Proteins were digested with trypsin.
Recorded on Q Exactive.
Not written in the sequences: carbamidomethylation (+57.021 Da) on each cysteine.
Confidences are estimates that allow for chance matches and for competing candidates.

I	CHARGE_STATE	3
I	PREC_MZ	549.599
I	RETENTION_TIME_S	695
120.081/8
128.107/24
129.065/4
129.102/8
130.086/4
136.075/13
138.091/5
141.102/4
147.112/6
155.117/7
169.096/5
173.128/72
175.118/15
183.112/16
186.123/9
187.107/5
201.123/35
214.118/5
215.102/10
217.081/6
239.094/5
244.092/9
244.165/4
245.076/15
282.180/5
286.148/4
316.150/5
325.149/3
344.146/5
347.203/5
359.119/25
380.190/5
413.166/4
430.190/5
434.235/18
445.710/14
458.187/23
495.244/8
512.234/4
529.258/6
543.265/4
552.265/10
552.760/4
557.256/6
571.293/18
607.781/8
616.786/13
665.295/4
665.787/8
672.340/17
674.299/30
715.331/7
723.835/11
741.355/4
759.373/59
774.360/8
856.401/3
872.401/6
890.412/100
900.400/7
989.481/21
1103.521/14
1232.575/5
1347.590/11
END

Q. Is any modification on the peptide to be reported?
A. None.

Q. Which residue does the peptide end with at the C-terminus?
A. Arginine, symbol R.

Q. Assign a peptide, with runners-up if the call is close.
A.
1) VTVDENVMSTHSTAR (near certain)

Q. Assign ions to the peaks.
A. [(890.412, "y8"), (173.128, "a2"), (759.373, "y7"), (201.123, "b2"), (674.299, "y12²⁺"), (359.119, "DEN internal"), (458.187, "VDEN internal"), (989.481, "y9"), (434.235, "y4"), (571.293, "y5"), (672.340, "y6"), (183.112, "b2-H2O"), (245.076, "DE internal"), (175.118, "y1"), (1103.521, "y10"), (445.710, "y8²⁺"), (616.786, "y11²⁺"), (1347.590, "y12"), (723.835, "y13²⁺"), (552.265, "y10²⁺"), (215.102, "VD internal"), (244.092, "EN internal"), (186.123, "NV-CO internal"), (607.781, "y11-H2O²⁺"), (495.244, "y9²⁺"), (665.787, "y12-NH3²⁺"), (774.360, "y14²⁺"), (217.081, "DE-CO internal"), (872.401, "y8-H2O"), (316.150, "TVD internal"), (282.180, "b3-H2O"), (380.190, "y7²⁺"), (187.107, "VD-CO internal"), (347.203, "y3"), (344.146, "VDE internal"), (214.118, "NV internal"), (1232.575, "y11"), (665.295, "y12-H2O²⁺"), (741.355, "y7-H2O"), (543.265, "y10-H2O²⁺"), (286.148, "y5²⁺")]